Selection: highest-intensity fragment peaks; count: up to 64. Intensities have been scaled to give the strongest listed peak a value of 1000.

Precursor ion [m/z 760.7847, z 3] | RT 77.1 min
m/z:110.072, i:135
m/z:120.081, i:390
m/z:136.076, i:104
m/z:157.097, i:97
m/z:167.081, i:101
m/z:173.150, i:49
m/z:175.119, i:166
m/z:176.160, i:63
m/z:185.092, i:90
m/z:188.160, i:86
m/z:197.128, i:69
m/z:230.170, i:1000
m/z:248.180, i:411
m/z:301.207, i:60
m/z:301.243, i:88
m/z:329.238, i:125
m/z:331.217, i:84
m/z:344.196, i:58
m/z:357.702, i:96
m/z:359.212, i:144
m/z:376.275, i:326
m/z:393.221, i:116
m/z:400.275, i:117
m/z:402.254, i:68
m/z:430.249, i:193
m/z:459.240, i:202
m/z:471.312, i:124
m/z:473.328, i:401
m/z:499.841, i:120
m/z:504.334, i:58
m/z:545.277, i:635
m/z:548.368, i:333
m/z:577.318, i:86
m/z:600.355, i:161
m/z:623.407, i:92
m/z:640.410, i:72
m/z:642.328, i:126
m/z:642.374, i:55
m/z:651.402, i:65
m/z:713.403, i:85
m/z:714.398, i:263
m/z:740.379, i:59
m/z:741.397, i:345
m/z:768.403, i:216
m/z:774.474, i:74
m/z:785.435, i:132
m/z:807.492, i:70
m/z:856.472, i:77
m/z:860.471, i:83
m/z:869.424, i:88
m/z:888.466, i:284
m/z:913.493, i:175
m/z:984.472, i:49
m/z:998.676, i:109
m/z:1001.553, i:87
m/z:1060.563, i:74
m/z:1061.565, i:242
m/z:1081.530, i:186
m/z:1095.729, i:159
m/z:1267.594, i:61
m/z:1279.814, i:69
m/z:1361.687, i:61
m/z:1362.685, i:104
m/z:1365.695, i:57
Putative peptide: (tmt)-AEDPVFLPSPPAK(tmt)PK(tmt)
Chance of being right: 0.99
Could also be: none found
Modified residues: a TMT 6/10/11-plex tag on the N-terminus, a TMT 6/10/11-plex tag on K13 and a TMT 6/10/11-plex tag on K15 | Molecular formula: C99[13C]12H177N20[15N]3O27 | Theoretical neutral mass: 2279.3498 Da | Mass error: -7.7 ppm | Explained intensity: 52% | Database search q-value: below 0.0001 | Taxon: Equus caballus | Neutral mass: 2279.332 Da
Ions assigned: imm(F) 120.081, whole tag 230.170, b(1) 301.207, int. PVF 344.196, y(1) 376.275, a(2) 402.254, b(2) 430.249, y(2) 473.328, y(5)(2+) 499.841, b(3) 545.277, y(6)(2+) 548.368, int. PPAK(tmt) 623.407, y(8)(2+) 640.410, b(4) 642.328, a(5) 713.403, b(5) 741.397, int. PSPPAK(tmt) 807.492, a(6) 860.471, b(6) 888.466, y(5) 998.676, b(7) 1001.553, y(6) 1095.729, y(8) 1279.814

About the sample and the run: Sample from Equus caballus. Sample details: strain: Thoroughbred; material: gluteus medius muscle; mixed groups: 5 RER-susceptible and 5 control horses in one TMT11 multiplex. Protease: trypsin. MS/MS acquired on Q Exactive HF.